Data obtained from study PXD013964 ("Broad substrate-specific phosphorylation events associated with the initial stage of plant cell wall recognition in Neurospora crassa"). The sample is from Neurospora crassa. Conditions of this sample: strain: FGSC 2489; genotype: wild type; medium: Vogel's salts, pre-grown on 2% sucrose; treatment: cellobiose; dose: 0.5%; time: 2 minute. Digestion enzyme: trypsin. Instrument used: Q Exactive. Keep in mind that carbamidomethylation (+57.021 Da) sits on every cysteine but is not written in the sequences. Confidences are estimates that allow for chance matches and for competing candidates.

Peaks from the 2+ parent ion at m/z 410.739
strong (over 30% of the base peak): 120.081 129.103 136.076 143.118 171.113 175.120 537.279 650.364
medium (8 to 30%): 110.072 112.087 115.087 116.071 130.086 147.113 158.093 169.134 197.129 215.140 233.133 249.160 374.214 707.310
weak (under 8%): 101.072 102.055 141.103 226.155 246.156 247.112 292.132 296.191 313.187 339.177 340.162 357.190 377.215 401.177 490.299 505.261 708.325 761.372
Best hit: AVIYQAR (prob. 99%)
Molecular formula: C37H61N11O10
Monoisotopic mass: 819.4603 Da
Intensity explained: 53%
Backbone bonds with an ion: 5 of 6
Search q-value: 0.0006
Protein: Large ribosomal subunit protein uL11m (mrpl19, Q7RX40)
Location: 144-150
Neutral mass: 819.463 Da
Fragment ions: 175.120 (y1), 246.156 (y2), 374.214 (y3), 537.279 (y4), 650.364 (y5), 171.113 (b2), 158.093 (y1-NH3), 357.190 (y3-NH3), 143.118 (a2), 292.132 (int(YQ)), 101.072 (Imm-Q), 112.087 (Imm-R-NH3), 136.076 (Imm-Y)